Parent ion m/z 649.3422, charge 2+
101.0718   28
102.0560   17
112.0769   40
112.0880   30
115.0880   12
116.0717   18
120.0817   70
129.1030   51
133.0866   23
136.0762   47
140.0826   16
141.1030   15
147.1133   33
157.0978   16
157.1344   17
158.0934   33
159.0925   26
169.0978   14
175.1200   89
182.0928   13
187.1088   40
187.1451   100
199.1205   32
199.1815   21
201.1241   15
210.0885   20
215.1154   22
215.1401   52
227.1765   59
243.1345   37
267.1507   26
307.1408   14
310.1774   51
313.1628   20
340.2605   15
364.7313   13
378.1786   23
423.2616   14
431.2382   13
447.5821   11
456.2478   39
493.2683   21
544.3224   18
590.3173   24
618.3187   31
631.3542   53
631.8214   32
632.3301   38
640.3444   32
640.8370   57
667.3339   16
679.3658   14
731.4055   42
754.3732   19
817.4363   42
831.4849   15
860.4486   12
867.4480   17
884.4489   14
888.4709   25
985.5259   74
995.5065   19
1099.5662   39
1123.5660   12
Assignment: [+42.0106]-RNPAWSLQAGR
Certainty: 90%
Modified residues: acetylation on the N-terminus
Chemical formula: C56H88N20O16
Calculated mass: 1296.6687 Da
Source protein: Heat shock protein 75 kDa, mitochondrial (TRAP1, Q12931)
Residues: 47-57
Measured neutral mass: 1296.670 Da
Order not shown by the fragments: A9-G10
Fragment matches:
101.0718   28 <Imm-Q>
102.0560   17 <unassigned>
112.0769   40 <unassigned>
112.0880   30 <Imm-R-NH3>
115.0880   12 <unassigned>
116.0717   18 <unassigned>
120.0817   70 <unassigned>
129.1030   51 <unassigned>
133.0866   23 <unassigned>
136.0762   47 <unassigned>
140.0826   16 <unassigned>
141.1030   15 <unassigned>
147.1133   33 <unassigned>
157.0978   16 <unassigned>
157.1344   17 <unassigned>
158.0934   33 <y1-NH3>
159.0925   26 <Imm-W>
169.0978   14 <unassigned>
175.1200   89 <y1>
182.0928   13 <unassigned>
187.1088   40 <unassigned>
187.1451   100 <unassigned>
199.1205   32 <b1>
199.1815   21 <unassigned>
201.1241   15 <unassigned>
210.0885   20 <unassigned>
215.1154   22 <y2-NH3>
215.1401   52 <unassigned>
227.1765   59 <unassigned>
243.1345   37 <unassigned>
267.1507   26 <unassigned>
307.1408   14 <unassigned>
310.1774   51 <unassigned>
313.1628   20 <b2>
340.2605   15 <unassigned>
364.7313   13 <unassigned>
378.1786   23 <unassigned>
423.2616   14 <unassigned>
431.2382   13 <y4>
447.5821   11 <unassigned>
456.2478   39 <unassigned>
493.2683   21 <y9++>
544.3224   18 <y5>
590.3173   24 <unassigned>
618.3187   31 <unassigned>
631.3542   53 <y6>
631.8214   32 <unassigned>
632.3301   38 <unassigned>
640.3444   32 <prec-H2O++>
640.8370   57 <prec-NH3++>
667.3339   16 <b5>
679.3658   14 <unassigned>
731.4055   42 <unassigned>
754.3732   19 <b6>
817.4363   42 <y7>
831.4849   15 <unassigned>
860.4486   12 <unassigned>
867.4480   17 <b7>
884.4489   14 <unassigned>
888.4709   25 <y8>
985.5259   74 <y9>
995.5065   19 <b8>
1099.5662   39 <y10>
1123.5660   12 <b10>

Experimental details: Sample source (organism): Homo sapiens. Recorded for this sample: strain: HEK293T; material: mitochondrial lysate pull-down; treatment: bait: TRAP1 wild type. The sample was digested using trypsin. Instrument = Q Exactive; fragmentation = HCD.